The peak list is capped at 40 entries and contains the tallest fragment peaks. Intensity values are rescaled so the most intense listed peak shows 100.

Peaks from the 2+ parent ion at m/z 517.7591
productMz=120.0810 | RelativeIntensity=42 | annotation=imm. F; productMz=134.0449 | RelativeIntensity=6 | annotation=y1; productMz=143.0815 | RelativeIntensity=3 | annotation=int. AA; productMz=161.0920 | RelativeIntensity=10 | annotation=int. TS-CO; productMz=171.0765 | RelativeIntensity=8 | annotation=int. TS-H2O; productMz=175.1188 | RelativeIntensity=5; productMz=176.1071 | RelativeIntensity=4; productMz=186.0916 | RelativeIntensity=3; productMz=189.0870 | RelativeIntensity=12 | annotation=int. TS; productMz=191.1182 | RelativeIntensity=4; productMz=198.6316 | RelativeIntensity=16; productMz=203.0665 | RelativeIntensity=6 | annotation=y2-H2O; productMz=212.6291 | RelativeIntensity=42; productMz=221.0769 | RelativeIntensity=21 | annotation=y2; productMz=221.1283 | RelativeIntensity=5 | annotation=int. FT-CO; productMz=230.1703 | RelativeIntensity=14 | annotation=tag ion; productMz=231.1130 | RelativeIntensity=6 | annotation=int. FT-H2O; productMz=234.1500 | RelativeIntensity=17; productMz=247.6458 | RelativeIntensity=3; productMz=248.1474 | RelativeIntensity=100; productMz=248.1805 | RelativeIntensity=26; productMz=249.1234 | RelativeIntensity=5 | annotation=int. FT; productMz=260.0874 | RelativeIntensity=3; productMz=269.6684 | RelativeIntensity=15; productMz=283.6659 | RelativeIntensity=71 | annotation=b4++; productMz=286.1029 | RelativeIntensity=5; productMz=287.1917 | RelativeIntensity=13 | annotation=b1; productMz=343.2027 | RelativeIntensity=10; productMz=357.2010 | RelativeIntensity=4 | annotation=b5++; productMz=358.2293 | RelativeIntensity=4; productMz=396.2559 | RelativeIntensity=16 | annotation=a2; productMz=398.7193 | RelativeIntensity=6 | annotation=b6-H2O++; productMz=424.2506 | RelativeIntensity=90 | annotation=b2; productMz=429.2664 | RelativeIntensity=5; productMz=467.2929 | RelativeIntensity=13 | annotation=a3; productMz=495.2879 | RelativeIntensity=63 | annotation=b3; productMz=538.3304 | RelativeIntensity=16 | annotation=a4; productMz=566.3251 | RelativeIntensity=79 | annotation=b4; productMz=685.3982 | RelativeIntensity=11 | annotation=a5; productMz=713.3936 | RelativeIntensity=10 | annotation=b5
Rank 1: (+229.16)-GHAAFTSD (almost certain, 99%)
PTMs: a TMT 6/10/11-plex tag on the N-terminus; Theoretical neutral mass: 1033.5032 Da; Bonds covered: 7 of 7; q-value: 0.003; From protein: Glutathione reductase, mitochondrial (GSR, P00390); Taxon: Homo sapiens; Neutral mass: 1033.504 Da; Specificity: one end was not made by the enzyme; Order not shown by the fragments: none

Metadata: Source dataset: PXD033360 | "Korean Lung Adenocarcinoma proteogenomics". Species: Homo sapiens. Conditions of this sample: material: lung tissue; clinical group: never-smoker lung adenocarcinoma without EGFR or ALK alteration; extract: tryptic peptides, high-pH reversed-phase fraction, global proteome; fraction: 1. The proteins underwent trypsin digestion. The peptide ions were fragmented by HCD; the mass spectrometer was Q Exactive.